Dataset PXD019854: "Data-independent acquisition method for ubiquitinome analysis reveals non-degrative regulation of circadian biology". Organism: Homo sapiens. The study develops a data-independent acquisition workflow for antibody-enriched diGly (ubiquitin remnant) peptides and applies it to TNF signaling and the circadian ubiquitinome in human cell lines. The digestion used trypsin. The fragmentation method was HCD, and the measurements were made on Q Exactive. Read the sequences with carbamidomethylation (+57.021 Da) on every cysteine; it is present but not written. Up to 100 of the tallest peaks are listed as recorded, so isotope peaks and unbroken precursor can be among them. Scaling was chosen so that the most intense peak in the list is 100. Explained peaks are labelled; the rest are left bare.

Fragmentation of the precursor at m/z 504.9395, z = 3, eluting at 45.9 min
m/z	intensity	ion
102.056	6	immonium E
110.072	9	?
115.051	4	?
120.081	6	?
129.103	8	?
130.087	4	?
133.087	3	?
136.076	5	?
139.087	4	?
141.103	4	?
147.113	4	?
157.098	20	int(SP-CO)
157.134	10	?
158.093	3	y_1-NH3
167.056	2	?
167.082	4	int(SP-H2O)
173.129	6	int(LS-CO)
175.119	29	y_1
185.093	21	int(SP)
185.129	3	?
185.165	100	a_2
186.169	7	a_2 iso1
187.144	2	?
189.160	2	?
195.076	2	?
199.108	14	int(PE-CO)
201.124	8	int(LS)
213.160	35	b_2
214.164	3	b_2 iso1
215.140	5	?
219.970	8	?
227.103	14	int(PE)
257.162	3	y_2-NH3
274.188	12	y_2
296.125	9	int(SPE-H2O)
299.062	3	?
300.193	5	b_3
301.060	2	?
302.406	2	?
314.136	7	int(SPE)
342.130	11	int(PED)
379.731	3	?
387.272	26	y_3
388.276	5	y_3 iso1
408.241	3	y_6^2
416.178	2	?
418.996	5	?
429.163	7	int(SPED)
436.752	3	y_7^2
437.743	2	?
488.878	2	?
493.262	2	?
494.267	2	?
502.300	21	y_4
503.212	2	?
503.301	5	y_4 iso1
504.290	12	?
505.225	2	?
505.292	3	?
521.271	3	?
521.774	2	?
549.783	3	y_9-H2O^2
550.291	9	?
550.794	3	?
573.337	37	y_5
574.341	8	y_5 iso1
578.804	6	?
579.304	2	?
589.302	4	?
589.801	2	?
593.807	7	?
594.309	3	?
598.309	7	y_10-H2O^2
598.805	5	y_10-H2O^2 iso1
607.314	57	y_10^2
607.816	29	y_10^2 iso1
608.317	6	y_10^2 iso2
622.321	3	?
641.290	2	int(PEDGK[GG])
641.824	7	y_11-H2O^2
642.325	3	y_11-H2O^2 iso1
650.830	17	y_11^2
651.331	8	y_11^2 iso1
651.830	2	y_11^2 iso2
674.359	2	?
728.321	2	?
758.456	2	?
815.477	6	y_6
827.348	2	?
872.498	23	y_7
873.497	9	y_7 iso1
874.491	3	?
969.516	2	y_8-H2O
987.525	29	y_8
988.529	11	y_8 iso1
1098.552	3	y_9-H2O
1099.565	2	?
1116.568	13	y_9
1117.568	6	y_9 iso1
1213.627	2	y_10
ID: VLSPEDGK[GG]ADIVR (very strong)
Elemental formula: C64H109N19O23
Theoretical neutral mass: 1511.7944 Da
Bond coverage: 11 of 12
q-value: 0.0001
Observed mass: 1511.797 Da
Residues the ladder does not order: V1-L2